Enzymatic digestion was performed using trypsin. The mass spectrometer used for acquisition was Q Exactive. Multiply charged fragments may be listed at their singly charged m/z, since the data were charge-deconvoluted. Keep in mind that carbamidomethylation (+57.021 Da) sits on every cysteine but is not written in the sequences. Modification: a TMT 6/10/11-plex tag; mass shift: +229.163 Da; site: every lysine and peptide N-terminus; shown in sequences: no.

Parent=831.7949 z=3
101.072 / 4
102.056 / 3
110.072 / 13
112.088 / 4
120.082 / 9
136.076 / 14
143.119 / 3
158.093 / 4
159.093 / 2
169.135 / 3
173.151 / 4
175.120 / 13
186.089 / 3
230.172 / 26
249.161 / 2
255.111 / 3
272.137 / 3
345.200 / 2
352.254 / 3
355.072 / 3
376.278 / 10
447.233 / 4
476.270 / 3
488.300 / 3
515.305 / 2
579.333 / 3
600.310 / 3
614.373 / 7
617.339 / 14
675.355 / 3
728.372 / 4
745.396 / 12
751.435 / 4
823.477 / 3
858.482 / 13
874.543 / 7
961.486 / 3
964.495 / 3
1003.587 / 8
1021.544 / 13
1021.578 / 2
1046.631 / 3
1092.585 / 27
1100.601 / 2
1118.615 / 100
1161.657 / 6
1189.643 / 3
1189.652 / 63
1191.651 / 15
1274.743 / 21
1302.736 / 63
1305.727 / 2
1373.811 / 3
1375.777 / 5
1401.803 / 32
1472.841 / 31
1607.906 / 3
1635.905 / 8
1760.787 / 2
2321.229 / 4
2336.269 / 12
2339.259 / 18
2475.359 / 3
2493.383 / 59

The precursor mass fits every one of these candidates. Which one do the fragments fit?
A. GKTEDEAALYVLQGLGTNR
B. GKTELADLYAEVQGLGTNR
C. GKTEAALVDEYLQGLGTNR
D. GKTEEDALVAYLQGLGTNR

D. A count of matched b and y ions gives 10 for A, 5 for B, 9 for C and 17 for D.

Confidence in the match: very high, 99%
Peak identities: 101.072 immonium Q | 102.056 immonium E | 112.088 immonium R-NH3 | 136.076 immonium Y | 158.093 y1-NH3+ | 175.120 y1+ | 186.089 internal QG | 230.172 tag ion | 272.137 y2-NH3+ | 447.233 y4+ | 600.310 y6-NH3+ | 617.339 y6+ | 728.372 y7-NH3+ | 745.396 y7+ | 858.482 y8+ | 874.543 b4+ | 1003.587 b5+ | 1021.544 y9+ | 1092.585 y10+ | 1100.601 b6-H2O+ | 1118.615 b6+ | 1161.657 a7+ | 1189.643 b7+ | 1191.651 y11+ | 1274.743 a8+ | 1302.736 b8+ | 1373.811 a9+ | 1375.777 y13+ | 1401.803 b9+ | 1472.841 b10+ | 1607.906 a11+ | 1635.905 b11+ | 2493.383 parent+